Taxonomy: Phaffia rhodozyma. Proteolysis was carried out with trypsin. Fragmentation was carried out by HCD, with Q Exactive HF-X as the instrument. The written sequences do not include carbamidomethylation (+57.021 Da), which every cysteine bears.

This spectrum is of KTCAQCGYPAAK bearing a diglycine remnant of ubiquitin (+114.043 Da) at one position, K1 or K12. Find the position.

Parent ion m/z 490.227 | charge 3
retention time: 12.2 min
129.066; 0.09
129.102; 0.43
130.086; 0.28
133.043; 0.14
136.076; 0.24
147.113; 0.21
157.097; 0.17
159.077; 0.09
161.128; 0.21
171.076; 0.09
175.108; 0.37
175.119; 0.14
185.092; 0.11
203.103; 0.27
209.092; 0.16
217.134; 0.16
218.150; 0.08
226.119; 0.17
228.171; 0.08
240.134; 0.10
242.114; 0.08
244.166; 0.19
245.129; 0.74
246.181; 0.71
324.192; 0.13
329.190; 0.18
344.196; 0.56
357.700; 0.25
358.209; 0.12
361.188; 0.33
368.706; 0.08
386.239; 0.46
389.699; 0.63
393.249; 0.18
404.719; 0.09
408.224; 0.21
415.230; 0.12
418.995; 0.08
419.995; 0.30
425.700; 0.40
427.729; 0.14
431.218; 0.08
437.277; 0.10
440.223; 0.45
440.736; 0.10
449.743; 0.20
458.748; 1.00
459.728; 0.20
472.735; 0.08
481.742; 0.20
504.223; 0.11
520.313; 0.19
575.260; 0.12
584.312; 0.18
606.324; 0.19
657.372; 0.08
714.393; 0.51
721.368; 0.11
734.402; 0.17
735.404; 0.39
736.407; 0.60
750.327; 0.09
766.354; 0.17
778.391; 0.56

Take y1 at 147.113, b2 at 344.196 and y4 at 386.239: this evidence fits K1 and not K12. Position of the modification: K1. Written out: K(+114.04)TCAQCGYPAAK.

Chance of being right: 99%
Peak identities: 147.113 [y1], 218.150 [y2], 386.239 [y4], 606.324 [y6], 766.354 [y7], 344.196 [b2], 504.223 [b3], 575.260 [b4], 129.102 [y1-H2O], 130.086 [y1-NH3], 133.043 [immonium C(cam)], 136.076 [immonium Y]